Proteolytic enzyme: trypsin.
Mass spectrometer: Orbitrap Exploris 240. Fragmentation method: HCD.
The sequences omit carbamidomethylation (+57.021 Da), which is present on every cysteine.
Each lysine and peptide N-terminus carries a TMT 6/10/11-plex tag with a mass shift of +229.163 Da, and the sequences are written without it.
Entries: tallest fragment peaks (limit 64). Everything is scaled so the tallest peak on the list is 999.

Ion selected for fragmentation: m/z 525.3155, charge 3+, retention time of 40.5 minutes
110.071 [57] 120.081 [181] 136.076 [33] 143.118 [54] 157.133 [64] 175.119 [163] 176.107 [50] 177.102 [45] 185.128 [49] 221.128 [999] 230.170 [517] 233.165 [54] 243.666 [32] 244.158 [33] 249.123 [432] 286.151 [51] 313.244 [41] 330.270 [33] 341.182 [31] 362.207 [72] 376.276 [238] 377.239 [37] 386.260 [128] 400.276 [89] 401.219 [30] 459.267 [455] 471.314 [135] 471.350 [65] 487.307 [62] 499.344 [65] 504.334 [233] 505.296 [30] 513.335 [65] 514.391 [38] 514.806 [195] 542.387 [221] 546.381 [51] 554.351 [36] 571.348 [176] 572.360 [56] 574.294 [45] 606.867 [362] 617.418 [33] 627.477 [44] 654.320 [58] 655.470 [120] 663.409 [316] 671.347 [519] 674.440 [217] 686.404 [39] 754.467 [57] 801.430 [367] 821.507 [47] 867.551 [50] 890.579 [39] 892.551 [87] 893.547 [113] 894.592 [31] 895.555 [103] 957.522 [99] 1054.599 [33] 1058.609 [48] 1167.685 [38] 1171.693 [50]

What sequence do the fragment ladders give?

Given a precursor m/z of 525.3155 and a charge of 3+, the neutral mass equals 1572.925 Da.

The y series goes from the C-terminus, and its starting value is water plus a proton (19.018):
y1 376.276: +357.258 = K(+229.16)
y2 504.334: +128.058 = Q
y3 617.418: +113.084 = L/I
y4 674.440: +57.022 = G
Last y -> MH+ (whole peptide): 899.49 = residues not identified by this step

b ions read from the N-terminal end; the starting point is a proton (1.007):
b2 400.276: +399.269 = possibly A + V, or G + L/I, after taking off the terminal +229.16 (order not shown)
b3 471.314: +71.038 = A
b4 572.360: +101.046 = T
b5 686.404: +114.044 = N
b6 801.430: +115.026 = D
b? 957.522: +156.092 = possibly R, or G + V (order not shown)
Delta mass, final b ion to full peptide (MH+ minus water): 598.40 = residues not identified by this step

b 801.430 plus y 674.440 differs from the neutral mass plus two protons by 99.07 = V

Sequence with mass gaps: [399.269 Da]ATNDVGLQK. Each L may be isoleucine.

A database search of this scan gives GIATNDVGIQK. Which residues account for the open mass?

Gap 399.269 -> (tmt)-GI (399.268)
The peptide's calculated mass is 1572.924 Da.

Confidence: 0.99
Peaks accounted for:
  230.17 intact tag
  244.16 y2-NH3++
  376.28 y1
  400.28 b2
  471.31 b3
  487.31 y2-NH3
  504.33 y2
  554.35 b4-H2O
  572.36 b4
  617.42 y3
  674.44 y4
  686.40 b5
  801.43 b6
  957.52 b8